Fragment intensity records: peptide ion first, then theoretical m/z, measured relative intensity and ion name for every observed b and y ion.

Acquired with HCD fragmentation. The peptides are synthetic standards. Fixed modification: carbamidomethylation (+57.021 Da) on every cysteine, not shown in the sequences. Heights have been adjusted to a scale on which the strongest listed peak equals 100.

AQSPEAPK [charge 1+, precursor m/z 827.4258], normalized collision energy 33
147.113 = 7 y1
200.103 = 20 b2
244.166 = 86 y2
287.135 = 28 b3
315.203 = 54 y3
444.245 = 4 y4
513.230 = 14 b5
541.298 = 100 y5
584.267 = 38 b6
628.330 = 49 y6
756.389 = 3 y7

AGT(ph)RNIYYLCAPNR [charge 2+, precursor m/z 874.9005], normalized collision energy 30
175.119 = 22 y1
386.215 = 22 y3
457.252 = 13 y4
466.181 = 5 b4
580.224 = 6 b5
617.282 = 24 y5
693.308 = 9 b6
720.364 = 100 y11²⁺
730.366 = 20 y6
893.430 = 34 y7
1056.493 = 55 y8
1132.519 = 5 b9
1169.577 = 19 y9
1283.620 = 33 y10
1363.586 = 7 b11

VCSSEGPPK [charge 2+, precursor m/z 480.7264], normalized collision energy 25
147.113 = 2 y1
244.166 = 2 y2
260.106 = 34 b2
341.218 = 4 y3
347.138 = 2 b3
398.240 = 7 y4
431.192 = 41 y8²⁺
527.282 = 3 y5
614.314 = 10 y6
701.346 = 100 y7
861.377 = 28 y8

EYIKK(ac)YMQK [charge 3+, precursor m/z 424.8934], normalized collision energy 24
136.075 = 41 imm Y
147.113 = 10 y1
203.610 = 1 y3²⁺
275.171 = 7 y2
285.141 = 3 y4²⁺
370.194 = 6 y5²⁺
406.212 = 25 y3
434.241 = 100 y6²⁺
490.784 = 53 y7²⁺
569.275 = 16 y4
572.315 = 7 y8²⁺
739.381 = 16 y5
867.476 = 2 y6

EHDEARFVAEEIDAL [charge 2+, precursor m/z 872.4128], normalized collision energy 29
132.102 = 9 y1
203.139 = 13 y2
267.109 = 31 b2
318.166 = 6 y3
382.136 = 7 b3
431.250 = 7 y4
492.730 = 7 b8²⁺
511.178 = 5 b4
528.249 = 7 b9²⁺
582.215 = 3 b5
592.770 = 33 b10²⁺
657.291 = 100 b11²⁺
713.833 = 15 b12²⁺
738.317 = 5 b6
771.347 = 86 b13²⁺
806.866 = 30 b14²⁺
807.892 = 2 y14²⁺
885.385 = 5 b7
984.453 = 24 b8
1055.490 = 16 b9
1162.610 = 3 y10
1184.533 = 21 b10
1233.647 = 3 y11
1313.576 = 38 b11
1362.690 = 4 y12
1426.660 = 10 b12
1477.717 = 14 y13
1541.687 = 10 b13
1612.724 = 3 b14